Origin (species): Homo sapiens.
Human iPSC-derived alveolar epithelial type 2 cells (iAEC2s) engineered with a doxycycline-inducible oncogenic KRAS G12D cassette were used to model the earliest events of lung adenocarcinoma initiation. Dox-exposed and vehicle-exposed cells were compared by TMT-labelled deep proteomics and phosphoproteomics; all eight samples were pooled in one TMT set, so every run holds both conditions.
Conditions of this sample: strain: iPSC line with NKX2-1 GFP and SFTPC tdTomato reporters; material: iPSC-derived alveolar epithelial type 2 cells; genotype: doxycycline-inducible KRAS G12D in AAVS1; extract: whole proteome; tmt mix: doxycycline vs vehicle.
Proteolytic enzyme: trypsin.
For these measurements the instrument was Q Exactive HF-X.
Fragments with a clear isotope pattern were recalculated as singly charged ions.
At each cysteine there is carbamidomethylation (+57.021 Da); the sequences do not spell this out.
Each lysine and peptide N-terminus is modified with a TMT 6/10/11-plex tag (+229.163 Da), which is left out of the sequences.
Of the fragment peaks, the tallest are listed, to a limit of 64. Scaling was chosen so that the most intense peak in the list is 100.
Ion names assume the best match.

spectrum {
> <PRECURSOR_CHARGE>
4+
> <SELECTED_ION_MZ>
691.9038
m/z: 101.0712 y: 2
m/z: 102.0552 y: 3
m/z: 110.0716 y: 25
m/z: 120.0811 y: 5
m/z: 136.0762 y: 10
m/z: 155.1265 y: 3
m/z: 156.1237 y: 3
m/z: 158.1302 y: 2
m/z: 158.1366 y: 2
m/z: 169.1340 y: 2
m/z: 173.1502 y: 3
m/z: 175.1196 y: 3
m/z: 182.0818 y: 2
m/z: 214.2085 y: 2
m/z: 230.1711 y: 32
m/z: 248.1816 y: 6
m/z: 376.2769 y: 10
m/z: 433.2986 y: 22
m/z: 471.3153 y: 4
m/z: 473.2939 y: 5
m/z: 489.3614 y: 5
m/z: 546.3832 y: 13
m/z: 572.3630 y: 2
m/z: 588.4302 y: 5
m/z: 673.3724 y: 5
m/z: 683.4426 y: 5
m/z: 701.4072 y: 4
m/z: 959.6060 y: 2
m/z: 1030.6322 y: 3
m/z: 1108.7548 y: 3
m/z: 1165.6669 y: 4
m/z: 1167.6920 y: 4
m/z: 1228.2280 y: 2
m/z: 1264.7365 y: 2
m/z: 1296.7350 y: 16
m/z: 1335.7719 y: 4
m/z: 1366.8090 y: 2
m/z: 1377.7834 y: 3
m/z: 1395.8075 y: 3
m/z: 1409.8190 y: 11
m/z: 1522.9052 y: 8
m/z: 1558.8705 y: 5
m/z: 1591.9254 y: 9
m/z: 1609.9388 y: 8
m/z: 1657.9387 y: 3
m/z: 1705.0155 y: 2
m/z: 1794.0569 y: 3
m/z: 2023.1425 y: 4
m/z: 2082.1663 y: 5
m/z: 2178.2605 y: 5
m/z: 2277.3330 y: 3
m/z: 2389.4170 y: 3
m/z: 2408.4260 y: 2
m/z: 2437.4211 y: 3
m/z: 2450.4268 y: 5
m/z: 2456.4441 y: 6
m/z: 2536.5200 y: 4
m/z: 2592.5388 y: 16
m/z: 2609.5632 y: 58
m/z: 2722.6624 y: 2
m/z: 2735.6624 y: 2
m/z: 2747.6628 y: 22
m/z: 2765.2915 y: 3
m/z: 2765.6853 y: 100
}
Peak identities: 102.0552 is immonium E, 110.0716 is immonium H, 230.1711 is cleaved tag, 376.2769 is y1, 433.2986 is y2, 546.3832 is y3, 673.3724 is b5, 683.4426 is y4, 1030.6322 is b6, 1167.6920 is b7, 1296.7350 is b8, 1409.8190 is b9, 1522.9052 is b10, 1591.9254 is b11-18, 1609.9388 is b11, 1705.0155 is b12-18, 1794.0569 is b13, 2082.1663 is b16
Suggested sequence: SAVADKHELLSLASSNHLGK
Confidence in the match: 99%
Modifications: only the fixed ones; Calculated monoisotopic mass: 2763.5852 Da; Precursor error: +0.3 ppm; Cleavages seen: 12 of 19; From protein: Eukaryotic translation initiation factor 3 subunit H (EIF3H, O15372); Protein positions: 222-241; Residues the ladder does not order: S1-D5, L12-A13, S14-N16